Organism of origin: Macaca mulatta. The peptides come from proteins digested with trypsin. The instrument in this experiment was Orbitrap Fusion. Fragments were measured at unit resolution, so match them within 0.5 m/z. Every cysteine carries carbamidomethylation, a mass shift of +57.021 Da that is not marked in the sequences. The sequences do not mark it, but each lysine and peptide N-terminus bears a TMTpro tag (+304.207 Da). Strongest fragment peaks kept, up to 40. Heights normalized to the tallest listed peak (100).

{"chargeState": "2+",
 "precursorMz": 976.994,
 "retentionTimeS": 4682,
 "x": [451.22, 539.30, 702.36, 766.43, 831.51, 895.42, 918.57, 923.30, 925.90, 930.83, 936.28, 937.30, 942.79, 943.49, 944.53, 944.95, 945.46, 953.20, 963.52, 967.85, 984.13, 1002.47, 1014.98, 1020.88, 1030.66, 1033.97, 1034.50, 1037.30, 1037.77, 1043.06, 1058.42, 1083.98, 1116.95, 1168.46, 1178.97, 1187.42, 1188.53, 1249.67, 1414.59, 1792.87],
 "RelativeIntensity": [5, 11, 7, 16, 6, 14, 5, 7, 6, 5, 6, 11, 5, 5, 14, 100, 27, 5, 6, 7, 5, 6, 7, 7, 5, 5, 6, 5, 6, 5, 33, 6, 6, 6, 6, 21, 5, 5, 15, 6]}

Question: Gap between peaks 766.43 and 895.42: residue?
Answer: A difference of 128.99 is observed; it matches glutamate (E), residue mass 129.04.

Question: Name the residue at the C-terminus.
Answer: Lysine [K].

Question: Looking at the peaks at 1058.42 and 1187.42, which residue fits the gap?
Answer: Delta = 129.00; match: glutamate (E) (residue mass 129.04).

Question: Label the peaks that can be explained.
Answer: y1 +K 451.22, y4 +PAM(+15.99) 766.43, y5 +E 895.42, y9 1414.59, b2 +SF 539.30, b5 +PCF 943.49, b6 +D 1058.42, b7 +E 1187.42, parent-H2O(2+) 967.85, b7 M+1 1188.53

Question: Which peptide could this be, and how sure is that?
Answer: SFPCFDEPAM(+15.99)K [99%]

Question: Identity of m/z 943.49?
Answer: The ion at m/z 943.49 is b5, corresponding to the first 5 residues (SFPCF), charge 1+.

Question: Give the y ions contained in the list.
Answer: y1, y4, y5 and y9.